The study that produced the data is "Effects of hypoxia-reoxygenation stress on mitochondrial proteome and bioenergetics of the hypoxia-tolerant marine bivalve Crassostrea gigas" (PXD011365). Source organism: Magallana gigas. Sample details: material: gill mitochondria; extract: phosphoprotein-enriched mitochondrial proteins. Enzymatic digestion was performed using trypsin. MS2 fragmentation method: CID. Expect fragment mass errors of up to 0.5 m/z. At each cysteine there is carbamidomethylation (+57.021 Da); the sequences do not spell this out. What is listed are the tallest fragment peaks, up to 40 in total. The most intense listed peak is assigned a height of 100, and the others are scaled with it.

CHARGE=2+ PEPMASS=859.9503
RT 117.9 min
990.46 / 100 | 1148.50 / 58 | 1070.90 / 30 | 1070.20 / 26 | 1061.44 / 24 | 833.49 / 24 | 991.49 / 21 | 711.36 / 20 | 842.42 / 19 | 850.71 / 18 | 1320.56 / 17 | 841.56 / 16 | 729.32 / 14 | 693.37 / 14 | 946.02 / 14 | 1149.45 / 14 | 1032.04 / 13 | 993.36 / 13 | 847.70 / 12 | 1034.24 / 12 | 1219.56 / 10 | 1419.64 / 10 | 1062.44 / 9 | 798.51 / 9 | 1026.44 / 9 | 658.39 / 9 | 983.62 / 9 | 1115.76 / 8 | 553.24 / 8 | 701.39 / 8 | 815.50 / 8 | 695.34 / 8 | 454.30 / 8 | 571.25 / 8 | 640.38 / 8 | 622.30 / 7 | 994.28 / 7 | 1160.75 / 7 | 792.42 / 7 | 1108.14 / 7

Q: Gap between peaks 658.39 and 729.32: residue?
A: Subtraction gives 70.93, which matches the residue mass of alanine (A) (71.04).

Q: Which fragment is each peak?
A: y5 at 695.34, y8 at 990.46, y9 at 1061.44, y10 at 1148.50, y11 at 1219.56, y12 at 1320.56, y13 at 1419.64, b5 at 571.25, b6 at 658.39, b7 at 729.32, b5-H2O at 553.24, b6-H2O at 640.38, b7-H2O at 711.36, precursor-H2O^2 at 850.71, y8 M+1 at 991.49, y9 M+1 at 1062.44, y10 M+1 at 1149.45

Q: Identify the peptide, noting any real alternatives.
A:
1. WIVTASAPVVEYMPR [99%]

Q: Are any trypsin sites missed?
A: No.